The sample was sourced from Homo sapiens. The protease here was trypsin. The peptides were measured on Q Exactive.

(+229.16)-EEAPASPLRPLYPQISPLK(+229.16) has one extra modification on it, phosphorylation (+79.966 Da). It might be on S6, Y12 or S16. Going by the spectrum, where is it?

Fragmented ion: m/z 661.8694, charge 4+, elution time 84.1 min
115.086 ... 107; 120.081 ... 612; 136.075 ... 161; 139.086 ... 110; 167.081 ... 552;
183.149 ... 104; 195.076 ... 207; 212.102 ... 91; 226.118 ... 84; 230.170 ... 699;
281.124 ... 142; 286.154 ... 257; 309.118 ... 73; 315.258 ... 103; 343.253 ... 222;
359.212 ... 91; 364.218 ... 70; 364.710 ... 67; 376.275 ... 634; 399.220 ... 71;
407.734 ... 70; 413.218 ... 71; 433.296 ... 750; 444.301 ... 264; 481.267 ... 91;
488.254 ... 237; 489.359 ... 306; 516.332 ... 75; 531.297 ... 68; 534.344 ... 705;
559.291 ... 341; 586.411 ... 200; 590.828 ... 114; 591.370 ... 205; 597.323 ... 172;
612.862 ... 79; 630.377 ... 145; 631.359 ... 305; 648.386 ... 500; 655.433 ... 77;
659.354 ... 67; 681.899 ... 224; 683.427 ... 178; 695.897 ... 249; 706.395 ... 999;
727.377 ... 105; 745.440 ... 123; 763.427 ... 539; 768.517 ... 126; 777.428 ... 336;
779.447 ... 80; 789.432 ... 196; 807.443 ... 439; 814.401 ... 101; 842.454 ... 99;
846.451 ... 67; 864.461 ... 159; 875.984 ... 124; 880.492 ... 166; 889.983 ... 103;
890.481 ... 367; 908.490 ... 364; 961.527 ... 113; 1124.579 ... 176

The modification sits at S16, so the peptide is (+229.16)-EEAPASPLRPLYPQIS(+79.97)PLK(+229.16). Ion evidence (b12^2 at 777.428 and b14^2 at 889.983) fits S16, not Y12. Placement on S16 fits b9^2 at 590.828, b11^2 at 695.897 and b12^2 at 777.428; placement on S6 does not.

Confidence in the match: 99%
Matched peaks: {"y1": 376.275, "y2": 489.359, "y3": 586.411, "b1": 359.212, "b2": 488.254, "b3": 559.291, "b5": 727.377, "b9^2": 590.828, "b11^2": 695.897, "b12^2": 777.428, "b14^2": 889.983, "y4-H3PO4": 655.433, "y5-H3PO4": 768.517, "a3": 531.297, "immonium Y": 136.075, "whole tag": 230.170}